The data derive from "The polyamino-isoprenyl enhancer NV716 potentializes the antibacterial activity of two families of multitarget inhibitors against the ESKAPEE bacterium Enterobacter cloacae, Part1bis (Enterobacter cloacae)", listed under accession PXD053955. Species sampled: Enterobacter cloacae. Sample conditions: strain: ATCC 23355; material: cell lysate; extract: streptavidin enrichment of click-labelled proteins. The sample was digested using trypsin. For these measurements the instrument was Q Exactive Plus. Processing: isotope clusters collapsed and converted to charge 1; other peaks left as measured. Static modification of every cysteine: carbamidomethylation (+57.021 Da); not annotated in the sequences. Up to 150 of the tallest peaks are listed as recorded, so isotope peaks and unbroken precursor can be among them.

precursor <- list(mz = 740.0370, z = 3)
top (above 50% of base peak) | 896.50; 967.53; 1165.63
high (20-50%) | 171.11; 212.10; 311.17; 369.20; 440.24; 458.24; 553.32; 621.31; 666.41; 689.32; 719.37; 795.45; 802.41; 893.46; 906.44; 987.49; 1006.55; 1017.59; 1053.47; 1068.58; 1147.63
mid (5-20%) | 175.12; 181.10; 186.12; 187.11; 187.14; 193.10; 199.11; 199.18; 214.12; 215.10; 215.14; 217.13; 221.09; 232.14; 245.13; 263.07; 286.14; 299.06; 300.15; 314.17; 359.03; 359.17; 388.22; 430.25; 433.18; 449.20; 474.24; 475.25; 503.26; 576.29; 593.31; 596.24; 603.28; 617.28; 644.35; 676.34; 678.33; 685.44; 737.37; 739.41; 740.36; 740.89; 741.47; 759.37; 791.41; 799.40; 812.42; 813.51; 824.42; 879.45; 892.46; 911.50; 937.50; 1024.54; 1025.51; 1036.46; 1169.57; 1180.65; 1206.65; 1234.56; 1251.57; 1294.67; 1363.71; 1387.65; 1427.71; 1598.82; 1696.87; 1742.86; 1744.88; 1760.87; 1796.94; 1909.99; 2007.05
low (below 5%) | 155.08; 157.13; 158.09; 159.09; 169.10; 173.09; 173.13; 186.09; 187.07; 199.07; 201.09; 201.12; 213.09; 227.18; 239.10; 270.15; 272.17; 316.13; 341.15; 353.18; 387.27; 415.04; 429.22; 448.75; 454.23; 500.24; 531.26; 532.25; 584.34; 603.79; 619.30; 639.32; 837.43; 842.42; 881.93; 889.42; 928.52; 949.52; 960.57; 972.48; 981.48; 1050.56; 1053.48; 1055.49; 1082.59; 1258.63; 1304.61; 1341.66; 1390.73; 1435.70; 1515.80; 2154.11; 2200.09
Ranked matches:
#1 FPNVYGIDM(+15.99)PTATELIAHGR (probable)
PTMs: oxidation on M9 | Calculated mass: 2217.0888 Da | Precursor error: +0.1 ppm | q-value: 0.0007 | Measured neutral mass: 2217.089 Da
Ion assignments:
y1 175.12
y2 232.14
y3 369.20
y4 440.24
y5 553.32
y6 666.41
y7 795.45
y8 896.50
y8++ 448.75
y9 967.53
y10 1068.58
y11 1165.63
y13 1427.71
y15++ 799.40
y16 1760.87
y18++ 987.49
b2 245.13
b3 359.17
b4 458.24
b5 621.31
b6 678.33
b7 791.41
b8 906.44
b9 1053.47
b11 1251.57
y1-NH3 158.09
y9-H2O 949.52
y10-H2O 1050.56
y11-H2O 1147.63
y12-H2O 1294.67
y16-CH4SO 1696.87
y16-H2O 1742.86
y18-CH4SO 1909.99
y19-CH4SO 2007.05
b8-NH3 889.42
b9-NH3 1036.46
b11-NH3 1234.56
b12-H2O 1304.61
a2 217.13
a4 430.25
a5 593.31
internal TA-H2O 155.08
internal GI 171.11
internal TA 173.09
internal PT-H2O 181.10
internal NV-CO 186.12
internal YG-CO 193.10
internal PT 199.11
internal LI-CO 199.18
internal PN 212.10
internal NV 214.12
internal YG 221.09
internal LI 227.18
internal DM(+15.99) 263.07
internal PTA 270.15
internal GID 286.14
internal PNV 311.17
internal GIDM(+15.99) 433.18
internal YGID 449.20
internal PNVY 474.24
internal PTATE 500.24
internal PNVYG 531.26